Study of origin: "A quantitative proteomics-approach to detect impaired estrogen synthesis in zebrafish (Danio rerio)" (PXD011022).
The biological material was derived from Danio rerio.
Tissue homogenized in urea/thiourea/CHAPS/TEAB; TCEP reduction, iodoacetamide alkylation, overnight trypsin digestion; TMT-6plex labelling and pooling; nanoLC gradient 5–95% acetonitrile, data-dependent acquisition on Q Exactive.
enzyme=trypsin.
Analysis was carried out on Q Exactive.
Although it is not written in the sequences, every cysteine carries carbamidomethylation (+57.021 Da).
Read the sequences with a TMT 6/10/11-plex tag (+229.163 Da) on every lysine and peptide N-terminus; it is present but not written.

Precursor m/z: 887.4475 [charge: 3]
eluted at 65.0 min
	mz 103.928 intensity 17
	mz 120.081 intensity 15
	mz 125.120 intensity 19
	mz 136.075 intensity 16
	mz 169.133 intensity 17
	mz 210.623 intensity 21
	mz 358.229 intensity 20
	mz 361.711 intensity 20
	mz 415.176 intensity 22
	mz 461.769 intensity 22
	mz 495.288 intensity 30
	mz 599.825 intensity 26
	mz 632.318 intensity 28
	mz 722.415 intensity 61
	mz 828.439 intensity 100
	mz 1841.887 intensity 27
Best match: QHLGGISFEYEGDAVPVLSPCR
Chance of being right: 0.90
Modified residues: only the fixed ones | Chemical formula: C115[13C]4H183N30[15N]O36S | Precursor mass error: -2.3 ppm | Intensity explained: 78% | Bond coverage: 7 of 21 | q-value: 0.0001 | Protein: Mitochondrial-processing peptidase subunit beta (uqcrc1, Q6PBH6) | Taxon: Danio rerio | Neutral mass: 2659.321 Da
Peak identities:
y5: 632.318
y7: 828.439
b1: 358.229
b2: 495.288
b5: 722.415
b5²⁺: 361.711
b7²⁺: 461.769
b9²⁺: 599.825
y3-NH3: 415.176
immonium F: 120.081
immonium Y: 136.075